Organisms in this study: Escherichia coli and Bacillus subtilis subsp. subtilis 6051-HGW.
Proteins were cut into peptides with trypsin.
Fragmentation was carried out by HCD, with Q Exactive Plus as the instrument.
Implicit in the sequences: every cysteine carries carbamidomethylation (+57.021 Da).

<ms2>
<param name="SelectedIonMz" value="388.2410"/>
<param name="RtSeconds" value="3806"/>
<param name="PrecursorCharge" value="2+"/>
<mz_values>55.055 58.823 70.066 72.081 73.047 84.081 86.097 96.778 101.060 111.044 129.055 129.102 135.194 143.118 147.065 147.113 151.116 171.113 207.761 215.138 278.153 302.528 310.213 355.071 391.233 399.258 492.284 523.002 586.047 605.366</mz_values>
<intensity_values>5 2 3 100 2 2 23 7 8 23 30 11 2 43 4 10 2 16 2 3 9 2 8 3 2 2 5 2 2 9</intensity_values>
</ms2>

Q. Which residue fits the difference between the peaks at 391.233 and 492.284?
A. The step is 101.051; threonine (T) has residue mass 101.048 and matches it.

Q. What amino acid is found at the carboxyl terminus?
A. K = lysine.

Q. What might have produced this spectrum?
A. VALTLMK
Reliability: almost certain

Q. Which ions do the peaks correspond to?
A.
m/z 72.08: imm. V
m/z 84.08: imm. K-NH3
m/z 86.10: imm. L/I
m/z 129.10: y1-H2O
m/z 143.12: a2
m/z 147.11: y1
m/z 171.11: b2
m/z 215.14: internal-LT
m/z 278.15: y2
m/z 391.23: y3
m/z 399.26: internal-ALTL
m/z 492.28: y4
m/z 605.37: y5

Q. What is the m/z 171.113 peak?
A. The peak at m/z 171.113 belongs to b2, i.e. the first 2 residues (VA), charge 1+.

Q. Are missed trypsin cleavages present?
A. No.

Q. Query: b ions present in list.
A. b2.

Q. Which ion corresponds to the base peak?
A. You are looking at imm. V at m/z 72.081, which corresponds to the immonium ion of valine.